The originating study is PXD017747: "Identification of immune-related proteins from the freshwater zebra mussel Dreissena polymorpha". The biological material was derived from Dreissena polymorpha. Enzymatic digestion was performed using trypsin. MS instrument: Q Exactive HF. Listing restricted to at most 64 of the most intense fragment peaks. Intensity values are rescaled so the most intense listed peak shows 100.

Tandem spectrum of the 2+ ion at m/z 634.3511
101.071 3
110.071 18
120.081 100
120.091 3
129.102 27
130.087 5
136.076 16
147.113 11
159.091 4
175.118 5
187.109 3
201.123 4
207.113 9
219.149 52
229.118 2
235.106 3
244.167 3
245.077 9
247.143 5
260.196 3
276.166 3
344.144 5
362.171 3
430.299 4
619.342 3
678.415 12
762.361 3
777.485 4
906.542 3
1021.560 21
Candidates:
- FVDEVFTGLIK (99%)
Calculated mass: 1266.6860 Da | Error: +1.3 ppm | Matched intensity: 78% | Cleavages seen: 7 of 10 | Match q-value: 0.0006 | Taxon: Dreissena polymorpha | Precursor neutral mass: 1266.688 Da | Residues whose order the peaks leave open: F1-V2, F6-T7, G8-L9
Peak labels: 120.081 -> immonium F, 129.102 -> y1-H2O+, 130.087 -> y1-NH3+, 147.113 -> y1+, 201.123 -> int EV-CO, 219.149 -> a2+, 229.118 -> int EV, 245.077 -> int DE, 247.143 -> b2+, 260.196 -> y2+, 344.144 -> int VDE, 362.171 -> b3+, 430.299 -> y4+, 678.415 -> y6+, 777.485 -> y7+, 906.542 -> y8+, 1021.560 -> y9+